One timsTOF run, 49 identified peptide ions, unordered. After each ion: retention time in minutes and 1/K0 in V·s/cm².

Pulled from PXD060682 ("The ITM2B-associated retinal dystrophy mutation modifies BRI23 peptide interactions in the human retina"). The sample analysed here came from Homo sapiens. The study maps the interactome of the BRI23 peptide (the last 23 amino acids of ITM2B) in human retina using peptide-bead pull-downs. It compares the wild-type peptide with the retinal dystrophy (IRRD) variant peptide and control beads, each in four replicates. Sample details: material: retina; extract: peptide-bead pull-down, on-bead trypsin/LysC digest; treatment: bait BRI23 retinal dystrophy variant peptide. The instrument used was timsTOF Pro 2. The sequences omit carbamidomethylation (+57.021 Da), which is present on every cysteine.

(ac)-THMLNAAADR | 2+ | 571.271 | 16.4 min | 0.902
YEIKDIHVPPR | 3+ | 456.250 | 19.4 min | 0.808
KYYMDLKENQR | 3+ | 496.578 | 12.2 min | 0.796
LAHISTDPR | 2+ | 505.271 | 9.3 min | 0.849
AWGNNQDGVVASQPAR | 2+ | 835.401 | 15.3 min | 1.058
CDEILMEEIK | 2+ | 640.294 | 28.0 min | 0.958
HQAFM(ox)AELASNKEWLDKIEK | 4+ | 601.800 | 33.7 min | 0.889
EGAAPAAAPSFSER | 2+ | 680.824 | 15.9 min | 0.963
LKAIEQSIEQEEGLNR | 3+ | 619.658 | 22.8 min | 0.884
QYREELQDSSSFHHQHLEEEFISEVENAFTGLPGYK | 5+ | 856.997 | 42.2 min | 1.060
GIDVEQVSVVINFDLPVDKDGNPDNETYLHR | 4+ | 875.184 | 41.0 min | 1.072
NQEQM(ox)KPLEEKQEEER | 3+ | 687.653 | 9.2 min | 0.909
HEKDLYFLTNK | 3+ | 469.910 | 20.1 min | 0.780
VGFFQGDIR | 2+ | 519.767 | 28.1 min | 0.840
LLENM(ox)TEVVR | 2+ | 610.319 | 26.7 min | 0.935
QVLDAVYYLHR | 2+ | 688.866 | 30.6 min | 1.034
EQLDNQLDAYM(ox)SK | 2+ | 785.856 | 27.8 min | 1.059
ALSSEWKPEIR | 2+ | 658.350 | 21.0 min | 0.986
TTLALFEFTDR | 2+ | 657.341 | 39.2 min | 0.955
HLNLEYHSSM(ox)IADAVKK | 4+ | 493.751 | 22.0 min | 0.781
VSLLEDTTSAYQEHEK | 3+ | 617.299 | 23.6 min | 0.882
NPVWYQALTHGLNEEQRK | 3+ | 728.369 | 33.2 min | 0.969
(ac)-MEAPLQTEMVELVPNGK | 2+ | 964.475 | 42.0 min | 1.237
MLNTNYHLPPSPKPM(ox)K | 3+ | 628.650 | 18.2 min | 0.883
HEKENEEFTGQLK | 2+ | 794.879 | 10.7 min | 1.039
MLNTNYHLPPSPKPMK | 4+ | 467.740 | 20.4 min | 0.816
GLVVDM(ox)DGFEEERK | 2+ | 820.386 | 28.7 min | 1.078
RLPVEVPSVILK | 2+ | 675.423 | 33.3 min | 1.009
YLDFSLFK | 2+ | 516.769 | 39.2 min | 0.853
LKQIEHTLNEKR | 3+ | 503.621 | 7.5 min | 0.784
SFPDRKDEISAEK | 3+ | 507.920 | 9.9 min | 0.790
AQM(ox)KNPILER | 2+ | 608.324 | 15.3 min | 0.940
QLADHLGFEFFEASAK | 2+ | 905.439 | 37.4 min | 1.136
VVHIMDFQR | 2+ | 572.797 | 22.5 min | 0.925
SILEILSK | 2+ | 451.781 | 34.7 min | 0.785
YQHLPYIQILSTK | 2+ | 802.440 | 33.7 min | 1.090
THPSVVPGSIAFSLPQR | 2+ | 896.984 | 32.4 min | 1.130
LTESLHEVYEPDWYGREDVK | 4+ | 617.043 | 27.5 min | 0.897
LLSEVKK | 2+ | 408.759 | 7.4 min | 0.762
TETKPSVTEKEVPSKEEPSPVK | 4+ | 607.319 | 10.1 min | 0.899
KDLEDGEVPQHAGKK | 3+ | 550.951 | 6.6 min | 0.831
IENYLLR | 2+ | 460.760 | 32.3 min | 0.806
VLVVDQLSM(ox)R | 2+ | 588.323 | 30.0 min | 0.912
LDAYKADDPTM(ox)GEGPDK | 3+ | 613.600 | 14.3 min | 0.824
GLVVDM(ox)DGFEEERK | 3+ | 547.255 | 28.8 min | 0.824
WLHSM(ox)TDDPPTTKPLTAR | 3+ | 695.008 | 20.0 min | 0.890
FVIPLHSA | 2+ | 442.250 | 30.4 min | 0.800
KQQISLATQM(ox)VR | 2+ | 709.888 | 19.4 min | 0.987
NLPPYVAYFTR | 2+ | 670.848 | 38.2 min | 0.970